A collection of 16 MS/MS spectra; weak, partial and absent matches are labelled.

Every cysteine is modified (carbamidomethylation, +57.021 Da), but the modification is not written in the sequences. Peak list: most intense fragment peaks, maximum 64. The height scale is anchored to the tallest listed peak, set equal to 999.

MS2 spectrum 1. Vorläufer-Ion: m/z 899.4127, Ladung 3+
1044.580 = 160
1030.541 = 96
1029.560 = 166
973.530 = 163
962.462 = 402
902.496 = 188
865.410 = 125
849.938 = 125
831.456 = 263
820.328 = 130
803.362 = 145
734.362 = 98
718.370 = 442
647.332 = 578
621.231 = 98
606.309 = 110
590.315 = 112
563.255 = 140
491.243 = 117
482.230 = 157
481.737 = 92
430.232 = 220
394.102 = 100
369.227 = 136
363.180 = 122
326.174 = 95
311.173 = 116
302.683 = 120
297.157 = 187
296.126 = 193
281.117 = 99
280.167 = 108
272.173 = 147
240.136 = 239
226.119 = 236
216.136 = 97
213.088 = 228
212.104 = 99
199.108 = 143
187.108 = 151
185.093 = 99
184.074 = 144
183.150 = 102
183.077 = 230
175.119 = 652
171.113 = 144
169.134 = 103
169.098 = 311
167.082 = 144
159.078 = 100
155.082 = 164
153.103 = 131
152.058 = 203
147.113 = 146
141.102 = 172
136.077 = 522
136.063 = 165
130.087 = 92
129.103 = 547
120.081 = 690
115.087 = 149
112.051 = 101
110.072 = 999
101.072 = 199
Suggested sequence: SVPSEPST[Phospho]PVAAS[Phospho]NPAAAAIAGVMANR, long shot, 20%; or S[Phospho]VPSEPSTPVAAS[Phospho]NPAAAAIAGVMANR, long shot, 15%; or S[Phospho]VPSEPST[Phospho]PVAASNPAAAAIAGVMANR, long shot, 10%; or SVPSEPS[Phospho]TPVAAS[Phospho]NPAAAAIAGVMANR, long shot, 10%; or none of these, toss-up, 45%
Localization is not certain.
Measured neutral mass: 2695.216 Da
Peak assignments for the first candidate: 175.119: y1 | 647.332: y6 | 718.370: y7 | 169.098: b2-H2O | 831.456: y8 | 240.136: int PAA | 902.496: y9 | 973.530: y10 | 1044.580: y11 | 482.230: b5-H2O | 187.108: b2 | 491.243: y4 | 311.173: int PAAA | 590.315: y5

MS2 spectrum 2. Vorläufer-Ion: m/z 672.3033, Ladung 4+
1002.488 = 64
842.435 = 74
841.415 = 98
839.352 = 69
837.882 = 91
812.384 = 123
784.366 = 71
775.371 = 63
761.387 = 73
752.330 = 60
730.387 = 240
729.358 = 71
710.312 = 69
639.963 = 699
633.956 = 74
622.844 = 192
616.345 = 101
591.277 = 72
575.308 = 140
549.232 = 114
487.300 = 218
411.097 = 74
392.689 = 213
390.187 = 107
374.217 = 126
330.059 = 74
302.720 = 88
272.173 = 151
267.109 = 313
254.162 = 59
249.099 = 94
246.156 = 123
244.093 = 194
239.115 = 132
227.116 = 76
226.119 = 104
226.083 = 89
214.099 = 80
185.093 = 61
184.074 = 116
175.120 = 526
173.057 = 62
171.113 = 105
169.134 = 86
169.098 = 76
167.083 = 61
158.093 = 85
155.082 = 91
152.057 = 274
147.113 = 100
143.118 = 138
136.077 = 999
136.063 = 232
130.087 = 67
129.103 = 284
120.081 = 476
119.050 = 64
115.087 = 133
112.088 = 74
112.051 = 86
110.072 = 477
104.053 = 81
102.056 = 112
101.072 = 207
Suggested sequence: HETSVTDS[Phospho]PRPSFSGYQNELQAR, long shot, 25%; or HETS[Phospho]VTDSPRPSFSGYQNELQAR, long shot, 20%; or HET[Phospho]SVTDSPRPSFSGYQNELQAR, long shot, 15%; or HETSVT[Phospho]DSPRPSFSGYQNELQAR, long shot, 15%; or none of these, long shot, 25%
Localization is not certain.
Measured neutral mass: 2685.184 Da
Peak assignments for the first candidate: 136.077: imm Y | 175.120: y1 | 110.072: imm H | 120.081: imm F | 267.109: b2 | 730.387: y6 | 487.300: y4 | 101.072: imm Q | 244.093: int NE | 239.115: a2 | 374.217: y3 | 246.156: y2 | 102.056: imm E | 616.345: y5 | 841.415: y7-NH3 | 249.099: b2-H2O | 226.083: int NE-H2O | 158.093: y1-NH3 | 112.088: imm R-NH3 | 784.366: b15-H3PO4²⁺ | 839.352: b8-H3PO4 | 167.083: int PS-H2O | 185.093: int PS | 752.330: b7-H2O | 254.162: int PR

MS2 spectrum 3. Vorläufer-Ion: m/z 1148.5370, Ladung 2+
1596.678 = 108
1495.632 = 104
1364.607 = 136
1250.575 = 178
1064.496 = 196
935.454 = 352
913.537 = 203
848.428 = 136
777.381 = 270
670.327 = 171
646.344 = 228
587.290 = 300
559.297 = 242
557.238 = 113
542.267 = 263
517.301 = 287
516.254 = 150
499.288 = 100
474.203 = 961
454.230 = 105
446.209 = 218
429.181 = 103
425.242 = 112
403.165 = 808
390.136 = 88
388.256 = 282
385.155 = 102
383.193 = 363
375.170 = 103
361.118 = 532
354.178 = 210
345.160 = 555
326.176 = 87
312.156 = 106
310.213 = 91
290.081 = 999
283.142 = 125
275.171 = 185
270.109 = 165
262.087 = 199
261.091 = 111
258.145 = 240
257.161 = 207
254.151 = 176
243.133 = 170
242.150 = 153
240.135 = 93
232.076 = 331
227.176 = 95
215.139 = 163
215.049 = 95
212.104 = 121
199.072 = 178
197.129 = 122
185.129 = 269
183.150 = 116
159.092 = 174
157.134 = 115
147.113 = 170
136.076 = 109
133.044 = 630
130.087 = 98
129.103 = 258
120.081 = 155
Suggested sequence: LACEILTMNWESAMEELQK, near certain, 99%
Calculated mass: 2295.0585 Da | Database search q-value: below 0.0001 | Protein: Eukaryotic translation initiation factor 3 subunit E (int-6, Q7S519) | Measured neutral mass: 2295.059 Da
Peak assignments: 474.203: b4 | 403.165: int CEI | 133.044: imm C(cam) | 345.160: b3 | 361.118: int ACE | 935.454: y8 | 587.290: b5 | 517.301: y4 | 388.256: y3 | 777.381: y6 | 185.129: b2 | 129.103: y1-H2O | 258.145: y2-NH3 | 646.344: y5 | 446.209: a4 | 257.161: y2-H2O | 1064.496: y9 | 275.171: y2 | 1250.575: y10 | 159.092: imm W | 147.113: y1 | 516.254: int CEIL | 848.428: y7 | 1364.607: y11 | 157.134: a2 | 385.155: int CEI-H2O | 499.288: y4-H2O | 130.087: y1-NH3 | 390.136: int MEE

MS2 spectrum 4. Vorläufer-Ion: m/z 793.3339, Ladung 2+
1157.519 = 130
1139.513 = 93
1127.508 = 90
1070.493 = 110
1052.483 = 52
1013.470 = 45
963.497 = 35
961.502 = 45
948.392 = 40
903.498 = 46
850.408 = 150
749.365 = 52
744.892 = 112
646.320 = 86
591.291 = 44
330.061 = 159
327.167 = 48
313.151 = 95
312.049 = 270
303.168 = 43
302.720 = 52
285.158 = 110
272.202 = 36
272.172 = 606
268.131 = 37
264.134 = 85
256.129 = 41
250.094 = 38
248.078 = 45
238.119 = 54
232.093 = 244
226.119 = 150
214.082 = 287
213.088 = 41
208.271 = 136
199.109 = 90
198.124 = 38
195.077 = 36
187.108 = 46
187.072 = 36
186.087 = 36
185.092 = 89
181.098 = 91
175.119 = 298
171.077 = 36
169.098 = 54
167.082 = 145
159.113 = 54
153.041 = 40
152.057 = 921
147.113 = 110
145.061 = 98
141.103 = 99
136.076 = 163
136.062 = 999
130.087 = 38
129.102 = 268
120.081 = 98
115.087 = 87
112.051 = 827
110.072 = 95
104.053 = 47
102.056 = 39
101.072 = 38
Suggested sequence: SGSVSGYTSAYSS[Phospho]PR, very likely, 90%; or SGSVSGYTSAYS[Phospho]SPR, long shot, 5%
Localization is not certain.
Calculated mass: 1584.6457 Da | Protein: Vegetative cell wall protein gp1 (NCU05508, V5ILG4) | Measured neutral mass: 1584.653 Da
Peak assignments for the first candidate: 272.172: y2 | 175.119: y1 | 214.082: b3-H2O | 232.093: b3 | 136.076: imm Y | 850.408: y8-H3PO4 | 1157.519: y11-H3PO4 | 1070.493: y10-H3PO4 | 145.061: b2 | 313.151: b4-H2O | 749.365: y7-H3PO4 | 1013.470: y9-H3PO4 | 591.291: y5-H3PO4 | 948.392: y8

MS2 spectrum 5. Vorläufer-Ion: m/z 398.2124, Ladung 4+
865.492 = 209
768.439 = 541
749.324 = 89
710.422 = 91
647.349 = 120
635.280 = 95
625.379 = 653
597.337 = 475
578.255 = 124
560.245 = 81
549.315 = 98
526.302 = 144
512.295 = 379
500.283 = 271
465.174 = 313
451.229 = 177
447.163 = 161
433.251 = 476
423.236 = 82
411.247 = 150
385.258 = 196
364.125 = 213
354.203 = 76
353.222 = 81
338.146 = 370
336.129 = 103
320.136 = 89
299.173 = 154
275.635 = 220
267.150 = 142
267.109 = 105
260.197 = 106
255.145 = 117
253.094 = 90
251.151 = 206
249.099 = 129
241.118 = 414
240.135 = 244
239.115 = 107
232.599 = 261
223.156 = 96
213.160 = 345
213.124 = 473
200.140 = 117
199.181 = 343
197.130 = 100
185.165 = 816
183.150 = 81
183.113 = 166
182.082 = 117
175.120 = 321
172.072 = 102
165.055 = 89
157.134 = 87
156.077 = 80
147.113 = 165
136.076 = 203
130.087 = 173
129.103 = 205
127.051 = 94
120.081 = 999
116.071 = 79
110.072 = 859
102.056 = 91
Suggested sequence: EDHTLGNLLAEHLK, very likely, 90%
Calculated mass: 1588.8209 Da | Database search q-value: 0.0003 | Protein: DNA-directed RNA polymerase II subunit RPB11 (NCU03782, V5IL63) | Measured neutral mass: 1588.820 Da
Peak assignments: 110.072: imm H | 597.337: y5 | 338.146: int AEH | 465.174: b4-H2O | 364.125: b3-H2O | 129.103: y1-H2O | 451.229: int LAEH | 130.087: y1-NH3 | 147.113: y1 | 299.173: y5²⁺ | 526.302: y4 | 578.255: b5-H2O | 260.197: y2 | 635.280: b6-H2O | 710.422: y6 | 102.056: a1 | 320.136: int AEH-H2O | 749.324: b7-H2O

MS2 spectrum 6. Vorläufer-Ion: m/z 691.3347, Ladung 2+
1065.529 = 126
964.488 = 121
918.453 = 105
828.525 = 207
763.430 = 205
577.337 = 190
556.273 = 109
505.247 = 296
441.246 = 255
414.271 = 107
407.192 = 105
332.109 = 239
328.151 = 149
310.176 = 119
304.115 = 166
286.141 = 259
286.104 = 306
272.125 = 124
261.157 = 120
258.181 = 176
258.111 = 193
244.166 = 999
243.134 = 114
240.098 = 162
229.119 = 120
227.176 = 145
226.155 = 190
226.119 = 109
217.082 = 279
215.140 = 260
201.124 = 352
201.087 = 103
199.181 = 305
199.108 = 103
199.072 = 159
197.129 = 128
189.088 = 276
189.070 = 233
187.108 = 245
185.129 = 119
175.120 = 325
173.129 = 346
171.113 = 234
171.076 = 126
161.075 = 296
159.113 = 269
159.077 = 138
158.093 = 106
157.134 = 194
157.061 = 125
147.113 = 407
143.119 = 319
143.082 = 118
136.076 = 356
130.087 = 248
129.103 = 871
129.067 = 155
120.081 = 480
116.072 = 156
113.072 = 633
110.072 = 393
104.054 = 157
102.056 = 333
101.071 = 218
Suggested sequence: GMSEDVSVYGLPK, near certain, 99%
Calculated mass: 1380.6595 Da | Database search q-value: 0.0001 | Protein: N-acetyltransferase domain-containing protein (NCU04996, Q7RW52) | Measured neutral mass: 1380.655 Da
Peak assignments: 244.166: y2 | 129.103: y1-H2O | 147.113: y1 | 136.076: imm Y | 102.056: imm E | 161.075: a2 | 130.087: y1-NH3 | 332.109: int SED | 189.070: b2 | 763.430: y7 | 577.337: y5 | 226.155: y2-H2O | 104.054: imm M | 414.271: y4 | 407.192: int SVYG

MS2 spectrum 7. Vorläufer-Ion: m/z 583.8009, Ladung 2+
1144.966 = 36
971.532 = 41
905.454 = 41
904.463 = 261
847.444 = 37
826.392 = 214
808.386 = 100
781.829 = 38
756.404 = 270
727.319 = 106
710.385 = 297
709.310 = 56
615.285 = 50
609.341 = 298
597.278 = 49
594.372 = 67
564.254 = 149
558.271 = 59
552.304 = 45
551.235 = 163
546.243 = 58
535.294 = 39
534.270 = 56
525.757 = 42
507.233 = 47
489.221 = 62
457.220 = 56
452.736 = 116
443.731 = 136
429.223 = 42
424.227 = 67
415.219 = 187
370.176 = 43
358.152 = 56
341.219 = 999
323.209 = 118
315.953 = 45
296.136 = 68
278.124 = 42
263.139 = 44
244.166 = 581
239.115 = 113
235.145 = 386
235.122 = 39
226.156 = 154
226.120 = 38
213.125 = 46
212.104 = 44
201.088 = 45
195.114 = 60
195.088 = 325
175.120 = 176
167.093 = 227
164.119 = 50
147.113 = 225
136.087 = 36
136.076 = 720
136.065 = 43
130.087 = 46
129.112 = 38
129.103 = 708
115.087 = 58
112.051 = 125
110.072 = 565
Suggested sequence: VYGHTGPNPPK, near certain, 99%
Calculated mass: 1165.5880 Da | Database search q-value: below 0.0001 | Protein: Glutathione transferase (gst-1, Q7S5R3) | Measured neutral mass: 1165.587 Da
Peak assignments: 341.219: y3 | 136.076: imm Y | 129.103: y1-H2O | 244.166: y2 | 110.072: imm H | 235.145: a2 | 195.088: int GH | 609.341: y6 | 710.385: y7 | 904.463: y9 | 167.093: int GH-CO | 147.113: y1 | 826.392: b8 | 415.219: y8-H2O²⁺ | 226.156: y2-H2O | 443.731: y9-H2O²⁺ | 323.209: y3-H2O | 452.736: y9²⁺ | 239.115: int HT | 808.386: b8-H2O | 296.136: int GHT | 424.227: y8²⁺ | 195.114: int PP | 558.271: b5 | 534.270: y10²⁺ | 358.152: int YGH | 457.220: b4 | 615.285: b6 | 597.278: b6-H2O | 130.087: y1-NH3 | 212.104: int PN | 263.139: b2 | 370.176: int TGPN | 429.223: a4 | 525.757: y10-NH3²⁺ | 278.124: int GHT-H2O | 535.294: y5-NH3 | 847.444: y8

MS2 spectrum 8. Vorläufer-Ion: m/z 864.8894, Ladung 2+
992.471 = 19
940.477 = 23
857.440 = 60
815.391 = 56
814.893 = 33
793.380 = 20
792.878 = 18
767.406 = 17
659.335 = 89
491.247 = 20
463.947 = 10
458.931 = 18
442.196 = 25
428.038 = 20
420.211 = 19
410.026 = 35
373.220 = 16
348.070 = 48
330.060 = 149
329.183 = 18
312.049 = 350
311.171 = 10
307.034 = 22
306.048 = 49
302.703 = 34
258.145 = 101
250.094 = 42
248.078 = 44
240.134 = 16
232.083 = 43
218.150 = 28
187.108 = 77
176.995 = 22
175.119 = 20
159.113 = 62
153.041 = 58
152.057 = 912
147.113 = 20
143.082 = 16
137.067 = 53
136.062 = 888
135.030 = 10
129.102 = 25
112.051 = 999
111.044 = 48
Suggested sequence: SVAASTSST[Phospho]PTPAASDAK, toss-up, 60%; or SVAASTSS[Phospho]TPTPAASDAK, long shot, 10%; or SVAASTS[Phospho]STPTPAASDAK, long shot, 5%; or none of these, long shot, 25%
Localization is not certain.
Measured neutral mass: 1727.764 Da
Peak assignments for the first candidate: 258.145: b3 | 659.335: y7 | 187.108: b2 | 159.113: a2 | 857.440: y9 | 218.150: y2 | 129.102: y1-H2O | 940.477: y10-H3PO4 | 491.247: y5 | 147.113: y1 | 420.211: y4 | 329.183: b4 | 240.134: b3-H2O | 311.171: b4-H2O

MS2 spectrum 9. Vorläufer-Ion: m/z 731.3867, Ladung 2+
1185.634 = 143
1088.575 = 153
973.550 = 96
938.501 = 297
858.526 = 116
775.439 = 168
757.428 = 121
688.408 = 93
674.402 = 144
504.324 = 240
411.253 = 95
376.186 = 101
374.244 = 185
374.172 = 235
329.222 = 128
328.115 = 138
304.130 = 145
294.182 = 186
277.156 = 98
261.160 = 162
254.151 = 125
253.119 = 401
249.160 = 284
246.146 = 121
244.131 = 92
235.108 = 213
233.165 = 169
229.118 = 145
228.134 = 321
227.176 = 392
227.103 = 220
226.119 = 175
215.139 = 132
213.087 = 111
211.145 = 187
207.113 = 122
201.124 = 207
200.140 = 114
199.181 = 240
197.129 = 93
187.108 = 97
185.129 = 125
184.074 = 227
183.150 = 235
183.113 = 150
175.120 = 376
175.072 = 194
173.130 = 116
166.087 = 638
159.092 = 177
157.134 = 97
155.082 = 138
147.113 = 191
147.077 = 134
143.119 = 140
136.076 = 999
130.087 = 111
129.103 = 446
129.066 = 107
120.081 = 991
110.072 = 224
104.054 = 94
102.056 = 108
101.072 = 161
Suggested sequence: YLPDDALTVWLR, near certain, 99%
Calculated mass: 1460.7664 Da | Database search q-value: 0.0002 | Protein: Uncharacterized protein (NCU00091, U9W8A1) | Measured neutral mass: 1460.759 Da
Peak assignments: 136.076: imm Y | 175.120: y1 | 249.160: a2 | 159.092: imm W | 1088.575: y9 | 674.402: y5 | 1185.634: y10 | 858.526: y7 | 277.156: b2 | 973.550: y8

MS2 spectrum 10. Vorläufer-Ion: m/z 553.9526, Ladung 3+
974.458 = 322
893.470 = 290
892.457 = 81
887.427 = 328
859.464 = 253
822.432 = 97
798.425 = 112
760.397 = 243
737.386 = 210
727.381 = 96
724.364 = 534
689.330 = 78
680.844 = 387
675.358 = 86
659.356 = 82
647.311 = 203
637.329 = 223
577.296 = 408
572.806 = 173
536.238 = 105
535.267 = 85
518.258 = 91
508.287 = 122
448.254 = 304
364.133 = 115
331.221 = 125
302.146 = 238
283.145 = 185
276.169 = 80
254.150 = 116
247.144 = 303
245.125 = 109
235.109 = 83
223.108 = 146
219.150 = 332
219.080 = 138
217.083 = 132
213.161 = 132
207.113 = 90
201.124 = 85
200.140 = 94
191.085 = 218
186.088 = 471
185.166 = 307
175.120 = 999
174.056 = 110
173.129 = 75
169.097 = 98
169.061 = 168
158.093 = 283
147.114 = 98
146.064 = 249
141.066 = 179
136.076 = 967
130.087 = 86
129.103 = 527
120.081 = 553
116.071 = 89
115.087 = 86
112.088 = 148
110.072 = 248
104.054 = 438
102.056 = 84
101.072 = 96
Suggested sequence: KIEELMQENQELR, toss-up, 60%; or none of these, toss-up, 40%
Measured neutral mass: 1658.836 Da
Peak assignments: 175.120: y1 | 104.054: imm M | 158.093: y1-NH3 | 112.088: imm R-NH3 | 727.381: b6-NH3 | 101.072: imm Q | 102.056: imm E | 659.356: y5

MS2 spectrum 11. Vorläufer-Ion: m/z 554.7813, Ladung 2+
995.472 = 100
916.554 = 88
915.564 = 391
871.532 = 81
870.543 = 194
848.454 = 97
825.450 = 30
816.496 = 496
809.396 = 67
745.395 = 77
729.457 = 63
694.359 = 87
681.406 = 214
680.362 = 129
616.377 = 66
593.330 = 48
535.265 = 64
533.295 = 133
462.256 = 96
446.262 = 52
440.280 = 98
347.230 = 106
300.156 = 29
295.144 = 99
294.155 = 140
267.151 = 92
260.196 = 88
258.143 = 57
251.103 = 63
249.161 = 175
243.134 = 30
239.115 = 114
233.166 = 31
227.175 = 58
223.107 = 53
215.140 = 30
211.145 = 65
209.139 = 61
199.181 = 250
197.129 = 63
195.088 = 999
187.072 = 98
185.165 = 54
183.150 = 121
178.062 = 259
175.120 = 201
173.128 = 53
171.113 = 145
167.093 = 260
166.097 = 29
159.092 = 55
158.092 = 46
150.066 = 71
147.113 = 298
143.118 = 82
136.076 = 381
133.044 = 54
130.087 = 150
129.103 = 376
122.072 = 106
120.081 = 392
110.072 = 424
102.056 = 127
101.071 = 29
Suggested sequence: LGEEFADSLK, near certain, 99%
Calculated mass: 1107.5448 Da | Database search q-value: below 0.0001 | Protein: Aromatic-L-amino-acid decarboxylase (NCU08275, Q7S8J2) | Measured neutral mass: 1107.548 Da
Peak assignments: 120.081: imm F | 129.103: y1-H2O | 147.113: y1 | 130.087: y1-NH3 | 171.113: b2 | 533.295: y5 | 680.362: y6 | 102.056: imm E | 347.230: y3 | 995.472: y9 | 462.256: y4 | 267.151: y5²⁺ | 260.196: y2 | 143.118: a2 | 809.396: y7 | 258.143: y5-H2O²⁺ | 300.156: b3

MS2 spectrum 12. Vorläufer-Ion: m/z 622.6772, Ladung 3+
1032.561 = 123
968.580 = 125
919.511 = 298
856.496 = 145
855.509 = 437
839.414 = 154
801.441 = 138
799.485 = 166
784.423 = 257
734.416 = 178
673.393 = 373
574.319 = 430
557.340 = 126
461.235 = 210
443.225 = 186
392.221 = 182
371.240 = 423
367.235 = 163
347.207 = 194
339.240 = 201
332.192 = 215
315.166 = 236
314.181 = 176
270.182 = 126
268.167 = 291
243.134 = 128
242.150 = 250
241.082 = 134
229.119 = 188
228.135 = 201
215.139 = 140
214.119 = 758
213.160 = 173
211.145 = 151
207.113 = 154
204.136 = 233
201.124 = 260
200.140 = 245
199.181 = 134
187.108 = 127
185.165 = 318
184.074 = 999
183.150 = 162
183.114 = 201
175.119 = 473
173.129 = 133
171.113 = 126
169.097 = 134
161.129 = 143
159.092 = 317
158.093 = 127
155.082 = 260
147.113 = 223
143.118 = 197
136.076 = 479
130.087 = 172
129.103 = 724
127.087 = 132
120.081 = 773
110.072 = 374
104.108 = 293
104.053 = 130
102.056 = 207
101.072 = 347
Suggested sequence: GPLVVEEDLLQVLEQGK, near certain, 99%
Calculated mass: 1865.0146 Da | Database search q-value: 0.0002 | Protein: D-isomer specific 2-hydroxyacid dehydrogenase (NCU11195, A7UVX7) | Measured neutral mass: 1865.010 Da
Peak assignments: 129.103: y1-H2O | 574.319: y5 | 673.393: y6 | 101.072: imm Q | 268.167: b3 | 155.082: b2 | 784.423: y7-NH3 | 315.166: y3-NH3 | 204.136: y2 | 147.113: y1 | 332.192: y3 | 461.235: y4 | 102.056: imm E | 339.240: a4 | 443.225: y4-H2O | 392.221: y7-H2O²⁺ | 314.181: y3-H2O | 130.087: y1-NH3 | 367.235: b4 | 839.414: b8 | 801.441: y7 | 127.087: a2 | 187.108: y2-NH3

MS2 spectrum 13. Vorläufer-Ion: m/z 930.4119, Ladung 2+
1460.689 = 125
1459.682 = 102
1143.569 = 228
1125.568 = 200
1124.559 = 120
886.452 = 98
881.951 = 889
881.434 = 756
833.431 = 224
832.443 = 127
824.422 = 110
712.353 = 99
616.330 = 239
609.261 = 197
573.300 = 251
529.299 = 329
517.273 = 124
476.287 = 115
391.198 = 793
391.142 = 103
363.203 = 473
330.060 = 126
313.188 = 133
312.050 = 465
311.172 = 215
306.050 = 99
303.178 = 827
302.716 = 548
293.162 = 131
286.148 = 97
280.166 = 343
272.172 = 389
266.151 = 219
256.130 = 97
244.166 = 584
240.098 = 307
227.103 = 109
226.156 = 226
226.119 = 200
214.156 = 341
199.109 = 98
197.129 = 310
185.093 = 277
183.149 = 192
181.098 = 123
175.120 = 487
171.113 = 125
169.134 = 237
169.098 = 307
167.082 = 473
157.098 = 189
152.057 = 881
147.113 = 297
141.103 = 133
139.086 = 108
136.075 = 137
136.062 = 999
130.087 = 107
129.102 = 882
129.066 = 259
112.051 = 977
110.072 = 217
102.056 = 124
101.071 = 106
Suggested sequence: QIS[Phospho]PLS[Phospho]TSGNVSPTSPK, toss-up, 40%; or QIS[Phospho]PLSTS[Phospho]GNVSPTSPK, long shot, 25%; or QIS[Phospho]PLST[Phospho]SGNVSPTSPK, long shot, 25%; or none of these, long shot, 10%
Localization is not certain.
Protein: FYVE-type domain-containing protein (NCU08974, Q7S2Z5) | Measured neutral mass: 1858.809 Da
Peak assignments for the first candidate: 129.102: y1-H2O | 881.434: p-H3PO4²⁺ | 244.166: y2 | 214.156: a2 | 529.299: y5 | 147.113: y1 | 616.330: y6 | 1143.569: y12-H3PO4 | 226.156: y2-H2O | 311.172: b3-H3PO4 | 313.188: y3-H2O | 130.087: y1-NH3 | 101.071: a1 | 391.142: b3-H2O

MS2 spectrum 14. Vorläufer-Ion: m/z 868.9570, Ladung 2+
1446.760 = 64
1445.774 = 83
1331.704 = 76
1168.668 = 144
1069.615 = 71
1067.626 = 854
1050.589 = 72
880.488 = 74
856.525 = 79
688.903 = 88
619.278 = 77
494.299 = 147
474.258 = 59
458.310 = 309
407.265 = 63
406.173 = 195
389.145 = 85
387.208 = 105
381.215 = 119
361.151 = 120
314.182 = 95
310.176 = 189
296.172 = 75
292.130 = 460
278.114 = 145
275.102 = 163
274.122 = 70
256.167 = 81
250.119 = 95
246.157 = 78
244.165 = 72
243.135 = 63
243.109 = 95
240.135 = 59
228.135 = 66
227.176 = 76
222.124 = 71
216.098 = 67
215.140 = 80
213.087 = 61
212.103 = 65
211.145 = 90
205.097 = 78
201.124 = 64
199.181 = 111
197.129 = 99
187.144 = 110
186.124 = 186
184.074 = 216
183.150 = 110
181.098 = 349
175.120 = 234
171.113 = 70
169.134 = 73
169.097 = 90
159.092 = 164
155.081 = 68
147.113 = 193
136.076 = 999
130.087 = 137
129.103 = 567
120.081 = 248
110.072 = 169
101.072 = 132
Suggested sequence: YQNYTPNGLIDLVAR, near certain, 99%
Calculated mass: 1735.8893 Da | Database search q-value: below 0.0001 | Protein: Elongator complex protein 3 (elp3, Q1K825) | Measured neutral mass: 1735.899 Da
Peak assignments: 136.076: imm Y | 1067.626: y10 | 292.130: b2 | 458.310: y4 | 175.120: y1 | 406.173: b3 | 275.102: b2-NH3 | 1168.668: y11 | 101.072: imm Q | 389.145: b3-NH3 | 1445.774: y13 | 856.525: y8 | 246.157: y2 | 1050.589: y10-NH3 | 274.122: b2-H2O

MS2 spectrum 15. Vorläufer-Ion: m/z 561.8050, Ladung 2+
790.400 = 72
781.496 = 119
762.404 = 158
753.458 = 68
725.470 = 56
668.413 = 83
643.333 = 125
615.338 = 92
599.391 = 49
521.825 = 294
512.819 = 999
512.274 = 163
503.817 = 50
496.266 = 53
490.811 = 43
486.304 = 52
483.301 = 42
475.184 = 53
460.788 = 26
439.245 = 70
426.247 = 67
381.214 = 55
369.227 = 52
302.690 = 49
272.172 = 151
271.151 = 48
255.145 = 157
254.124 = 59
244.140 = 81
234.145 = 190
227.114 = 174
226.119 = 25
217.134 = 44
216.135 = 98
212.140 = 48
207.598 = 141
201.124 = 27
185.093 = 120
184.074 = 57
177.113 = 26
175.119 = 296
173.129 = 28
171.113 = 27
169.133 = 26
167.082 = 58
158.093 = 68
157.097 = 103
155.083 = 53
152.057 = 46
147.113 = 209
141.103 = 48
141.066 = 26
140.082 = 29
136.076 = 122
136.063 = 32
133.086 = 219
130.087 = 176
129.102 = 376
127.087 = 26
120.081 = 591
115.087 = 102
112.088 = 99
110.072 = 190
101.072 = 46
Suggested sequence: SRLS[Phospho]LTLPR, near certain, 99%
Calculated mass: 1121.5958 Da | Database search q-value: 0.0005 | Protein: Phospholipid-transporting ATPase (NCU03592, Q7S7W1) | Measured neutral mass: 1121.595 Da
Peak assignments: 512.819: p-H3PO4²⁺ | 175.119: y1 | 227.114: b2-NH3 | 255.145: y2-NH3 | 272.172: y2 | 781.496: y7-H3PO4 | 112.088: imm R-NH3 | 668.413: y6-H3PO4 | 244.140: b2 | 158.093: y1-NH3 | 753.458: b7-H3PO4 | 426.247: b4-H3PO4 | 486.304: y4 | 599.391: y5

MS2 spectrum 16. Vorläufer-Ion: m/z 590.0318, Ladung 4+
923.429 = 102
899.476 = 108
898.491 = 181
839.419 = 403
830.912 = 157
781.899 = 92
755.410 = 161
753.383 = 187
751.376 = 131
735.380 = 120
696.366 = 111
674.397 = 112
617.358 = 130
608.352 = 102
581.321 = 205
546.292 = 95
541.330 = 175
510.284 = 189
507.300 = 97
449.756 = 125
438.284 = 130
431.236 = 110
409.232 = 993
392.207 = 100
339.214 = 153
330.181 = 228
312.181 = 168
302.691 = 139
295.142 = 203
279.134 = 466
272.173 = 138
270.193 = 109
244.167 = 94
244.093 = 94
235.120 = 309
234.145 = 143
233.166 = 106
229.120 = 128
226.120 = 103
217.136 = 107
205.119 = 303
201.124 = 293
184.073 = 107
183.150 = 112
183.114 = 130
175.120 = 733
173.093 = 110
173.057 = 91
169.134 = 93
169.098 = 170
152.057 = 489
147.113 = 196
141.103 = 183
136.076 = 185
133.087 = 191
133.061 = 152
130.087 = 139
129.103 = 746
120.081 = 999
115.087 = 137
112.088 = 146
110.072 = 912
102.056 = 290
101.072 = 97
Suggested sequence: RLSVST[Phospho]EPRPGVEDGDATPHR at M+1, very likely, 90%
Calculated mass: 2355.0969 Da | Measured neutral mass: 2356.098 Da (M+1 peak)
Peak assignments: 409.232: y3 | 110.072: imm H | 175.120: y1 | 839.419: b16-H3PO4²⁺ | 205.119: y3²⁺ | 102.056: imm E | 581.321: y5 | 510.284: y4 | 753.383: b14-H3PO4²⁺ | 312.181: y2 | 755.410: b7-H3PO4 | 339.214: b3-H2O | 112.088: imm R-NH3 | 272.173: b5²⁺ | 438.284: b4-H2O | 270.193: b2 | 392.207: y3-NH3 | 244.093: int GDA | 781.899: b15-H3PO4²⁺

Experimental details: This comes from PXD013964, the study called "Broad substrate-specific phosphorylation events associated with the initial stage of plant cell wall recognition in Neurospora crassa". organism=Neurospora crassa. Protein digestion was performed with trypsin. These spectra were measured on Q Exactive.